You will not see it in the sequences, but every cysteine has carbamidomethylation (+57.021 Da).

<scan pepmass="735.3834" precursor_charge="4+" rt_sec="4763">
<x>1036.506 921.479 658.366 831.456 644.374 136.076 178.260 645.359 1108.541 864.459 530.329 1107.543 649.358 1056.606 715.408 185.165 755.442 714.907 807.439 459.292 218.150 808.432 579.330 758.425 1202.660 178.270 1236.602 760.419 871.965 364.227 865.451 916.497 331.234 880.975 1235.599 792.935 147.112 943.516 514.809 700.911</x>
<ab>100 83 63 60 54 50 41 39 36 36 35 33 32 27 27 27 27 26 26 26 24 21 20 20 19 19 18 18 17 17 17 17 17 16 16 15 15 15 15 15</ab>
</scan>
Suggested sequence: RKEELVSTLTTGISSTGAADGGYNAQLAK (99%)
Mods: none; Chemical formula: C124H208N36O46; Precursor mass error: +0.1 ppm; Matched intensity: 74%; Bonds covered: 20 of 28; From protein: Structural maintenance of chromosomes protein 2 (SMC2, P38989); Location: 377-405; Species: Saccharomyces cerevisiae; Precursor neutral mass: 2937.504 Da; Stretches of unproven order: R1-V6, S7-T8, T11-G12, S15-T16
Annotation: 1036.506 = y10; 921.479 = y9; 658.366 = b12++; 644.374 = y6; 136.076 = Imm-Y; 1108.541 = y11 13C; 864.459 = y8; 530.329 = y5; 1107.543 = y11; 649.358 = b12-H2O++; 1056.606 = b9; 715.408 = b13++ 13C; 755.442 = b6; 714.907 = b13++; 807.439 = y7; 459.292 = y4; 218.150 = y2; 579.330 = b10++; 758.425 = b14++; 1236.602 = y13 13C; 871.965 = b17-H2O++; 916.497 = b18++; 331.234 = y3; 880.975 = b17++; 1235.599 = y13; 792.935 = b15-H2O++; 147.112 = y1; 943.516 = b8

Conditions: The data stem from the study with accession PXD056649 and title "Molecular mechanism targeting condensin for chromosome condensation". The biological source of the sample is Saccharomyces cerevisiae. Proteins were cut into peptides with trypsin. Instrument | Orbitrap Fusion Lumos.